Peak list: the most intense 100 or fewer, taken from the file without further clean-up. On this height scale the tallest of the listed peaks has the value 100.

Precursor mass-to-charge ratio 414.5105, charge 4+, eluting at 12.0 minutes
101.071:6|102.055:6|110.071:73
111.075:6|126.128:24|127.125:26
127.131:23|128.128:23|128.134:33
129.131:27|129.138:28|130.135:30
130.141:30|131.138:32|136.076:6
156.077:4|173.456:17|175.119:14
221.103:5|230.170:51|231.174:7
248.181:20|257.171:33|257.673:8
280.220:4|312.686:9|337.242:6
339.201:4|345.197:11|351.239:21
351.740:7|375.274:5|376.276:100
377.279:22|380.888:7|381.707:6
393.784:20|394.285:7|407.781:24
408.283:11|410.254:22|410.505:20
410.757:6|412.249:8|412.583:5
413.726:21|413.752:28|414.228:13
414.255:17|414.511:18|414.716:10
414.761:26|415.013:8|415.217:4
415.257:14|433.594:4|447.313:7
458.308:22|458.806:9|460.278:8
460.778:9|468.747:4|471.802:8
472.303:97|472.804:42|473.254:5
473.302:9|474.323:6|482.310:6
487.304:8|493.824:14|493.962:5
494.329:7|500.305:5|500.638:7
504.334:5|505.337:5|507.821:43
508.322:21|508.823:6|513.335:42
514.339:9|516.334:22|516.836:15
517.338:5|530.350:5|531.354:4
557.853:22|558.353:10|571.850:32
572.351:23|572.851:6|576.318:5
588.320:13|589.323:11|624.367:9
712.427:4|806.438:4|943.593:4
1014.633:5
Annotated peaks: y1 at 376.276 | y2 at 513.335 | y2 2+ at 257.171 | y4 at 712.427 | b2 2+ at 351.239 | b3 2+ at 407.781 | b4 at 943.593 | b4 2+ at 472.303 | b5 at 1014.633 | b5 2+ at 507.821 | b6 2+ at 571.850 | y3-NH3 at 624.367 | y3-NH3 2+ at 312.686 | p-NH3 4+ at 410.254 | p 4+ at 414.511 | imm Q at 101.071 | imm E at 102.055 | imm H at 110.071 | intact tag at 230.170 | reporter at 126.128 | reporter at 127.125 | reporter at 127.131 | reporter at 128.128 | reporter at 128.134 | reporter at 129.131 | reporter at 129.138 | reporter at 130.135 | reporter at 130.141 | reporter at 131.138 | imm H isotope at 111.075 | intact tag isotope at 231.174 | y2 2+ isotope at 257.673 | b2 2+ isotope at 351.740 | y1 isotope at 377.279 | b3 2+ isotope at 408.283 | p-NH3 4+ isotope at 410.505 | p-NH3 4+ 2nd isotope at 410.757 | p 4+ isotope at 414.761 | p 4+ 2nd isotope at 415.013 | b4 2+ isotope at 472.804 | b4 2+ 2nd isotope at 473.302 | b5 2+ isotope at 508.322 | b5 2+ 2nd isotope at 508.823 | y2 isotope at 514.339 | b6 2+ isotope at 572.351 | b6 2+ 2nd isotope at 572.851
Assignment: [TMT6plex]-K[TMT6plex]NLEAQHK[TMT6plex] (confidence 0.99)
Formula: C65[13C]12H130N17[15N]3O19; Precursor mass error: -0.3 ppm; Share of listed intensity explained: 68%; From protein: Septin-7 (SEPTIN7, Q16181); Position in protein: 388-395

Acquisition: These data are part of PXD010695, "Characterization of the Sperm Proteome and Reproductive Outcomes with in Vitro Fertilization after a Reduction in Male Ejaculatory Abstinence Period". Species: Homo sapiens. Recorded for this sample: material: sperm from semen; clinical group: normal. The protease used was trypsin. Which instrument and fragmentation? Orbitrap Fusion and HCD.